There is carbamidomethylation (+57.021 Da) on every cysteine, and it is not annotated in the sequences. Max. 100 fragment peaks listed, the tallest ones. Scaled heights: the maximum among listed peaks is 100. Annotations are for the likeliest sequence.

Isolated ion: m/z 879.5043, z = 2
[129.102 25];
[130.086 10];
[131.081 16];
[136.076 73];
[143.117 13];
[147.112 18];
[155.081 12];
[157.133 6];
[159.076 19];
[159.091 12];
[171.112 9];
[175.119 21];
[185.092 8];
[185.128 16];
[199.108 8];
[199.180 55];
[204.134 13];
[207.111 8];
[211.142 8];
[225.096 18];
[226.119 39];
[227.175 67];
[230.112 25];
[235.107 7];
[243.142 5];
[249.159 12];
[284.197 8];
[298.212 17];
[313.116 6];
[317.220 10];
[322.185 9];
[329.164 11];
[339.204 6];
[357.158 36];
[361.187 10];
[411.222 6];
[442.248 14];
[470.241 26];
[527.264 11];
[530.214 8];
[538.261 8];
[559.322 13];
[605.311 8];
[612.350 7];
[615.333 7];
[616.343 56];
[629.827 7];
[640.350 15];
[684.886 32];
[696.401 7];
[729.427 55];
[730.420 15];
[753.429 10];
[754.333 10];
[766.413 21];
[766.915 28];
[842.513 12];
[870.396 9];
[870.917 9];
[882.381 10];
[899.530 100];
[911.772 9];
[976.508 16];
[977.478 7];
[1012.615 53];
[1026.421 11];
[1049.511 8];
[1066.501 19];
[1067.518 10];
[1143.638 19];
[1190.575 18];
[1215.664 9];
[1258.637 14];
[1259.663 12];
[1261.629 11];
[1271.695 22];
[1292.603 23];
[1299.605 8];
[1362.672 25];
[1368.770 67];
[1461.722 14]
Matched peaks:
y1 +K: 147.112
y2 +G: 204.134
y3 +L: 317.220
y6 +GGQ: 559.322
y7 +G: 616.343
y8 +I: 729.427
y9 +I: 842.513
y10 +G: 899.530
y11 +I: 1012.615
y12 +M: 1143.638
y14 +GA: 1271.695
y15 +P: 1368.770
y15^2: 684.886
y16^2 +Y: 766.413
b2 +II: 227.175
y1-H2O: 129.102
y1-NH3: 130.086
a2: 199.180
internal IG-CO: 143.117
internal PG: 155.081
internal IG: 171.112
internal PGA: 226.119
internal IGI: 284.197
internal PGAM: 357.158
internal PGAMI: 470.241
internal PGAMIG: 527.264
imm. Y: 136.076
y16^2 13C: 766.915
Interpretation: IIYPGAMIGIIGGGQLGK
Estimated probability: 0.99
Mods: none; Theoretical neutral mass: 1756.9910 Da; Error: +1.8 ppm; Intensity explained: 60%; Cleavages seen: 13 of 17; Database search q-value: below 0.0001; Neutral mass: 1756.994 Da; Residues the ladder does not order: G5-A6, G13-Q15

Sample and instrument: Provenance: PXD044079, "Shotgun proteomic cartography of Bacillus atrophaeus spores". Sample from Bacillus atrophaeus ATCC 9372. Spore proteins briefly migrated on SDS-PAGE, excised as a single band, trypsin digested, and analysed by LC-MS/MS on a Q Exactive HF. Recorded for this sample: strain: ATCC 9372; material: spores; extract: SDS-PAGE single band, trypsin digest. Enzyme used for proteolysis: trypsin. Instrument | Q Exactive HF.